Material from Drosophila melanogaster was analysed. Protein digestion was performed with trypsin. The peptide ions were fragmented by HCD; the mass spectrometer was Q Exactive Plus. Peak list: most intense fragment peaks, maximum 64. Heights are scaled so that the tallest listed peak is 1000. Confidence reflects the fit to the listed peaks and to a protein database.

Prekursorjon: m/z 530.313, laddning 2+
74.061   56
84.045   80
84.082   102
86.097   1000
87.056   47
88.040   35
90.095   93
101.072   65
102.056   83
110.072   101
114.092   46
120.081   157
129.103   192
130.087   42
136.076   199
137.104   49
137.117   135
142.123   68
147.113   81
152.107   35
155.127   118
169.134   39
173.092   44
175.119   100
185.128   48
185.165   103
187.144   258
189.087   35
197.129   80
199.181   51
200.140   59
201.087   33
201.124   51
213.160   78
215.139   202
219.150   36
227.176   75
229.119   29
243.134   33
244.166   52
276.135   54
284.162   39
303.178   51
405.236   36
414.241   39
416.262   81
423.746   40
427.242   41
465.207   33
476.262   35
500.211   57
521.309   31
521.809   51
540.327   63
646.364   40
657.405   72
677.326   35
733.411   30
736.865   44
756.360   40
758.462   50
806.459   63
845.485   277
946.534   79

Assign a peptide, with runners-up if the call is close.
LTSTQLLQR
Match confidence: confident

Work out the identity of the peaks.
- 74.061: immonium T
- 84.045: immonium Q-17
- 86.097: immonium L/I
- 101.072: immonium Q
- 175.119: y1
- 187.144: a2
- 189.087: internal TS
- 197.129: b2-18
- 199.181: internal LL-28
- 215.139: b2
- 227.176: internal LL
- 284.162: b3-18
- 303.178: y2
- 414.241: y7-18^2
- 416.262: y3
- 521.309: parent-18^2
- 657.405: y5
- 845.485: y7
- 946.534: y8

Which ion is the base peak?
What appears at m/z 86.097 is immonium L/I, namely the immonium ion of leucine or isoleucine.

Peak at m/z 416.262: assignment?
Assignment for m/z 416.262: y3, i.e. the last 3 residues (LQR), charge 1+.

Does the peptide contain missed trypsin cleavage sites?
No, none.